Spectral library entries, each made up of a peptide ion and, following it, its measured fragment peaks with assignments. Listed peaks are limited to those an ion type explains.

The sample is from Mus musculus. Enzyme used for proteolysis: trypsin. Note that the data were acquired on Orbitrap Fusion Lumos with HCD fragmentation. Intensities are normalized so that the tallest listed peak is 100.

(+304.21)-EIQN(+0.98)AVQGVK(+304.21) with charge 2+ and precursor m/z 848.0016
m/z 790.428 height 100 ann b4+
m/z 434.257 height 78 ann b1+
m/z 451.320 height 76 ann y1+
m/z 905.573 height 76 ann y6+
m/z 607.412 height 63 ann y3+
m/z 675.398 height 54 ann b3+
m/z 547.341 height 45 ann b2+
m/z 861.461 height 43 ann b5+
m/z 960.533 height 42 ann b6+
m/z 834.538 height 39 ann y5+
m/z 1020.602 height 35 ann y7+
m/z 735.467 height 28 ann y4+
m/z 305.214 height 27 ann whole tag
m/z 1088.592 height 22 ann b7+
m/z 1145.613 height 20 ann b8+
m/z 718.439 height 20 ann y4-NH3+
m/z 550.389 height 15 ann y2+
m/z 1244.681 height 15 ann b9+
Reliability: 0.99

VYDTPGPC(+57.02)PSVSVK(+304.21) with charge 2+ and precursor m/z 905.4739
m/z 920.574 height 100 ann y6+
m/z 637.421 height 91 ann y3+
m/z 451.321 height 74 ann y1+
m/z 666.370 height 64 ann y10++
m/z 412.165 height 40 ann internal PGPC(+57.02)
m/z 258.091 height 31 ann internal PC(+57.02)
m/z 550.389 height 24 ann y2+
m/z 235.144 height 23 ann a2+
m/z 736.489 height 23 ann y4+
m/z 1331.737 height 20 ann y10+
m/z 378.165 height 17 ann b3+
m/z 230.096 height 16 ann internal PC(+57.02)-CO
m/z 263.139 height 15 ann b2+
m/z 315.112 height 14 ann internal GPC(+57.02)
m/z 155.081 height 14 ann internal PG
m/z 136.076 height 13 ann imm. Y
m/z 1234.684 height 13 ann y9+
m/z 217.082 height 12 ann internal DT
m/z 823.524 height 12 ann y5+
m/z 589.334 height 11 ann y8++
m/z 279.098 height 8 ann internal YD
m/z 1080.599 height 8 ann y7+
m/z 305.214 height 7 ann whole tag
m/z 380.146 height 7 ann internal YDT
Reliability: 0.99